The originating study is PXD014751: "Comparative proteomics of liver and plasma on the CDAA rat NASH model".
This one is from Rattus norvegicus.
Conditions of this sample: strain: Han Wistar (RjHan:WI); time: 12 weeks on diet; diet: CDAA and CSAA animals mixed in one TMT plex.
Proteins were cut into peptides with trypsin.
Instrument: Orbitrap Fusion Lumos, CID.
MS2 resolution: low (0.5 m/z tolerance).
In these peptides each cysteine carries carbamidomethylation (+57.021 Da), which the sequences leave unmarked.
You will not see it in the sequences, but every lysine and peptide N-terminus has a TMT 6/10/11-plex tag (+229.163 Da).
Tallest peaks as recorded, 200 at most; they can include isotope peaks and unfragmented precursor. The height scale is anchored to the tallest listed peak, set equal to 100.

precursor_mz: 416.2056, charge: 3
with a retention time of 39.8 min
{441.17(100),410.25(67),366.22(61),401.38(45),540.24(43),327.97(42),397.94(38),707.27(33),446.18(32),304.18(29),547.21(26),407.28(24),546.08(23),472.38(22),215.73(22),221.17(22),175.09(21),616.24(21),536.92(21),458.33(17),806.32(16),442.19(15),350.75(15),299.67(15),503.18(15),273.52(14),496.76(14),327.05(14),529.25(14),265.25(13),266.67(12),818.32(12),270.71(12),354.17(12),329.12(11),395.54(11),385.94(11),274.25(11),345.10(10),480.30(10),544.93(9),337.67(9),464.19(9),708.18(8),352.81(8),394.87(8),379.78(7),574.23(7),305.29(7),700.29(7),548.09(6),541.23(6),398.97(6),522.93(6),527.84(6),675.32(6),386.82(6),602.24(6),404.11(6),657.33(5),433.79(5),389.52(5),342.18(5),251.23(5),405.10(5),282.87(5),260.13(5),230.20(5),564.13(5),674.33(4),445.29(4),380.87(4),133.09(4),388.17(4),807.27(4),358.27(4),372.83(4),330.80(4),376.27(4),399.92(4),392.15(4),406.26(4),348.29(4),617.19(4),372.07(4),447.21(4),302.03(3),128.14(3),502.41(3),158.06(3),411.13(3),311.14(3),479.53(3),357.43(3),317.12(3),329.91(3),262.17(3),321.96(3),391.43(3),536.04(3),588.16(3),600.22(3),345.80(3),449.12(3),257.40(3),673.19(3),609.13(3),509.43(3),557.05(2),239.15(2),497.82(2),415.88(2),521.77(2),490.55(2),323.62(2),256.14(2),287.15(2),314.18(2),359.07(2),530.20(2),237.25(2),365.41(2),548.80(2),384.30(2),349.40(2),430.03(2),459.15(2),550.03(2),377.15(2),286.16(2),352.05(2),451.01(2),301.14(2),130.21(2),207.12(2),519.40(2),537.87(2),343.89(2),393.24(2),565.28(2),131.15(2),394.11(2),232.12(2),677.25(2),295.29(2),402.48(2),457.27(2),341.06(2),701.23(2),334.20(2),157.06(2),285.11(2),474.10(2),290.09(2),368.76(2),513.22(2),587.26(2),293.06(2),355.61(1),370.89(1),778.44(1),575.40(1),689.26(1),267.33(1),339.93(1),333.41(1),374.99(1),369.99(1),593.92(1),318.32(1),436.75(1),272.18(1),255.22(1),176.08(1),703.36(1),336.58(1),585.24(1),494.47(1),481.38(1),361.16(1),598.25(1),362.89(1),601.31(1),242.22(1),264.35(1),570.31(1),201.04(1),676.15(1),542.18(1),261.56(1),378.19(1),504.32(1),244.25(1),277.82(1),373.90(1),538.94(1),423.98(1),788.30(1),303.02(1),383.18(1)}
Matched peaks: 175.09 [y1] | 304.18 [y2] | 441.17 [y3] | 221.17 [y3(2+)] | 540.24 [y4] | 270.71 [y4(2+)] | 700.29 [y5] | 350.75 [y5(2+)] | 401.38 [y6(2+)] | 317.12 [b1] | 446.18 [b2] | 547.21 [b3] | 707.27 [b4] | 354.17 [b4(2+)] | 806.32 [b5] | 472.38 [b6(2+)] | 536.92 [b7(2+)] | 529.25 [b3-H2O] | 345.10 [b4-H2O(2+)] | 410.25 [parent-H2O(3+)] | 442.19 [y3+i] | 447.21 [b2+i] | 530.20 [b3-H2O+i] | 541.23 [y4+i] | 548.09 [b3+i] | 701.23 [y5+i] | 708.18 [b4+i] | 807.27 [b5+i]
Plausible peptides:
  SETCVHER (confidence 99%)
Modified residues: only the fixed ones
Molecular formula: C47[13C]4H84N15[15N]O18S
Calculated monoisotopic mass: 1245.5975 Da
Mass error: -2.0 ppm
Backbone bonds with an ion: 7 of 7
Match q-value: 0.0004
Source protein: ATP-binding cassette, subfamily A (ABC1), member 8a (Abca8a, D3ZCF8)
Species: Rattus norvegicus
Precursor neutral mass: 1245.595 Da
Peptide ends: one end was not made by the enzyme